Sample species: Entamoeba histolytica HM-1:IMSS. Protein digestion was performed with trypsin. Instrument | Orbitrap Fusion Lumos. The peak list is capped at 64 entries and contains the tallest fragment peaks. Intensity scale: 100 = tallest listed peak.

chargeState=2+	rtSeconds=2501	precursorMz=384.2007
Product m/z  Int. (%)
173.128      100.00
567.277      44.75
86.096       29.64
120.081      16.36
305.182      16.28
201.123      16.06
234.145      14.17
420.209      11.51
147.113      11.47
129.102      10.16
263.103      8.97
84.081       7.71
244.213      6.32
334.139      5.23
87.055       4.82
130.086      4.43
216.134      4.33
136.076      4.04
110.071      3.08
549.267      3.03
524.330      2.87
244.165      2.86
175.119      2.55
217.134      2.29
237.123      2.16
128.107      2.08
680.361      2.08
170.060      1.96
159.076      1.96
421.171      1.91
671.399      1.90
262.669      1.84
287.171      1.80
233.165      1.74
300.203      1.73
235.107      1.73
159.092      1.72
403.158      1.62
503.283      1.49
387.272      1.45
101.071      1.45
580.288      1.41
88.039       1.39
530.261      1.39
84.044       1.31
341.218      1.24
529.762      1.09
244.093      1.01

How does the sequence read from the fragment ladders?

Precursor (2+) at m/z 384.2007: neutral mass 766.387 Da.

Start at 19.018 (water plus a proton) and follow the y series from the C-terminus:
y1 147.113: +128.095 = K
y2 234.145: +87.032 = S
y3 305.182: +71.037 = A
y4 420.209: +115.027 = D
y5 567.277: +147.068 = F
y6 680.361: +113.084 = L/I
From the final y ion to the whole peptide (MH+): 87.03 = S

Calculated mass 766.386 Da; matched peptide SLFDASK. The mass differences alone cannot distinguish L from I.

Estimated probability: 0.99
Marked peaks: 84.081 imm K-NH3, 86.096 imm L/I, 88.039 imm D, 120.081 imm F, 129.102 y(1)-H2O, 130.086 y(1)-NH3, 147.113 y(1), 159.076 internal AS, 173.128 a(2), 201.123 b(2), 216.134 y(2)-H2O, 234.145 y(2), 235.107 internal FD-CO, 263.103 internal FD, 287.171 y(3)-H2O, 305.182 y(3), 334.139 internal FDA, 420.209 y(4), 421.171 internal FDAS, 549.267 y(5)-H2O, 567.277 y(5), 680.361 y(6)